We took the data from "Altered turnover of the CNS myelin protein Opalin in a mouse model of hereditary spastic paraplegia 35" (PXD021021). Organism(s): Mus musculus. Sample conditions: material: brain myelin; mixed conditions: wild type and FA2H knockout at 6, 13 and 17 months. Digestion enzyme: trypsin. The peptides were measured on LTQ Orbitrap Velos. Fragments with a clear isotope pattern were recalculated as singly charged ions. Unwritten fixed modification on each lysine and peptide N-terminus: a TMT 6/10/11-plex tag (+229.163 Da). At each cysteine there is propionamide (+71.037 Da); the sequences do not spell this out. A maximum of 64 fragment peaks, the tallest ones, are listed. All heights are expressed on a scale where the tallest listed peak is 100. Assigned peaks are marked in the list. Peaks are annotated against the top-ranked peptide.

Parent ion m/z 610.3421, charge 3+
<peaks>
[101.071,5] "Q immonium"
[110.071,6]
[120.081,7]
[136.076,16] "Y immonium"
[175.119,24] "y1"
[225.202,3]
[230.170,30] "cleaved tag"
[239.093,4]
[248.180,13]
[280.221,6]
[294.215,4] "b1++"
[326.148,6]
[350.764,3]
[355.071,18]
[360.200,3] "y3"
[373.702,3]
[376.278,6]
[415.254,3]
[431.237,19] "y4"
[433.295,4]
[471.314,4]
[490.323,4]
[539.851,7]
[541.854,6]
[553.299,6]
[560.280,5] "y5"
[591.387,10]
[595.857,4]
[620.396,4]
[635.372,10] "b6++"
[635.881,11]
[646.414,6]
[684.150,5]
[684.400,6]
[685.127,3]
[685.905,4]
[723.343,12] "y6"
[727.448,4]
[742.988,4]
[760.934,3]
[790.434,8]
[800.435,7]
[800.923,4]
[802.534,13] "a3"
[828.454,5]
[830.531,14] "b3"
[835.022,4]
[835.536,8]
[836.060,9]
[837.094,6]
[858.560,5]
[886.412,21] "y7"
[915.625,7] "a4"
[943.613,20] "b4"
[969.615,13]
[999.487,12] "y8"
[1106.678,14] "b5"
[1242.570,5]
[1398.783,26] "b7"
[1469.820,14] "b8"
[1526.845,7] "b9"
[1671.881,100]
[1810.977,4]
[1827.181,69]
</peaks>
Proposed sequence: KGWLYYEAGQR
P(correct): 99%
Mods: only the fixed ones | Precursor mass error: +0.4 ppm | Explained intensity: 40% | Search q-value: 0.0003 | Protein match: Plectin (Plec, Q9QXS1) | Protein's organism: Mus musculus | Measured neutral mass: 1828.004 Da